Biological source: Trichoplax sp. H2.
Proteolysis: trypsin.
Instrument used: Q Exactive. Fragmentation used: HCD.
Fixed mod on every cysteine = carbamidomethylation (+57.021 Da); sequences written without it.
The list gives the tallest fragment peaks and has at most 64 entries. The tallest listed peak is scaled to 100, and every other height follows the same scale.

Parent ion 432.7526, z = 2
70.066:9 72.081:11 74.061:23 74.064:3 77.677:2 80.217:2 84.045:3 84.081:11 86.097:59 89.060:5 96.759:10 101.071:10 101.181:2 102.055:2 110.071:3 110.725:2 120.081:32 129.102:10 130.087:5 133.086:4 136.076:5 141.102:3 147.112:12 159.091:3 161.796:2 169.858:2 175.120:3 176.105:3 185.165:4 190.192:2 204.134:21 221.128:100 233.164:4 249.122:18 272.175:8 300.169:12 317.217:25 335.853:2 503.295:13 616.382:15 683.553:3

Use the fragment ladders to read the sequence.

Charge 2+ and m/z 432.7526 put the neutral mass of the precursor at 863.491 Da.

For the y series, read from the C-terminus and start from water plus a proton (19.018):
y1 147.112: +128.094 = K
y2 204.134: +57.022 = G
y3 317.217: +113.083 = L/I
y4 503.295: +186.078 = W
y5 616.382: +113.087 = L/I
Remainder from the last y ion to MH+: 248.12 = a gap that may be F + T (this step gives no order)

Sequence with mass gaps: <gap 248.12>LWLGK. L = Leu or Ile.

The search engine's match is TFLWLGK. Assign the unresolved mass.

The gap of 248.12 is TF, calculated 248.116.
Calculated mass 863.491 Da; observed 863.491 Da.

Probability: 0.95
Interpreted peaks: y1 (147.112); y2 (204.134); y3 (317.217); y4 (503.295); y5 (616.382); b2 (249.122); y1-H2O (129.102); y1-NH3 (130.087); a1 (74.061); a2 (221.128); internal LW-CO (272.175); internal LW (300.169); imm(K-NH3) (84.081); imm(L/I) (86.097); imm(F) (120.081); imm(W) (159.091)